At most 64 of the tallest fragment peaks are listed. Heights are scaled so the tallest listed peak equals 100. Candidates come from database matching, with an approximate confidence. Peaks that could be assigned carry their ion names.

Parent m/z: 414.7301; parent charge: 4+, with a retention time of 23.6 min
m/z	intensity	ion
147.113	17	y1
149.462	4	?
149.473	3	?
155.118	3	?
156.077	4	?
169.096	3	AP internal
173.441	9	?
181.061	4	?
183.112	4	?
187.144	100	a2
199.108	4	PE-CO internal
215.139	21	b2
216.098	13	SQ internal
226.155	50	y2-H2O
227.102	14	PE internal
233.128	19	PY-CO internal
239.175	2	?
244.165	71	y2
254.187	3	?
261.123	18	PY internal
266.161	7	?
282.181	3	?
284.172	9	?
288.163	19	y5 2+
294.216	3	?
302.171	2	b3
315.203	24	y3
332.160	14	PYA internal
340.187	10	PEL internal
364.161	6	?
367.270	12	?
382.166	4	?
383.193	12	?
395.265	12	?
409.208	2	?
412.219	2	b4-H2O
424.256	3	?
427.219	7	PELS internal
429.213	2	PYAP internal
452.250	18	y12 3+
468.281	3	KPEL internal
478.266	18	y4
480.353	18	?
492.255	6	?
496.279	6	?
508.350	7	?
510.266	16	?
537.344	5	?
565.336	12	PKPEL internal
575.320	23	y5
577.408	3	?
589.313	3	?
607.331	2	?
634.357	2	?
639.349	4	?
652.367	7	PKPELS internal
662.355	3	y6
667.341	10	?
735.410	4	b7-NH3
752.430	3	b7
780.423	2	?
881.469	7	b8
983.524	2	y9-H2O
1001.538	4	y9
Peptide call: TISQPKPELSPYAPK
ID confidence: 99%
Chemical formula: C76H122N18O23; Theoretical neutral mass: 1654.8930 Da; Backbone bonds with an ion: 11 of 14; Organism: Clostridioides difficile; Neutral mass: 1654.891 Da

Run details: Taxon: Clostridioides difficile 630. The sample: strain: 630; material: cell lysate; extract: RNA-bait pull-down eluate (streptavidin beads). Proteins were proteolysed with trypsin. Fragmentation was carried out by HCD, with Orbitrap Fusion as the instrument.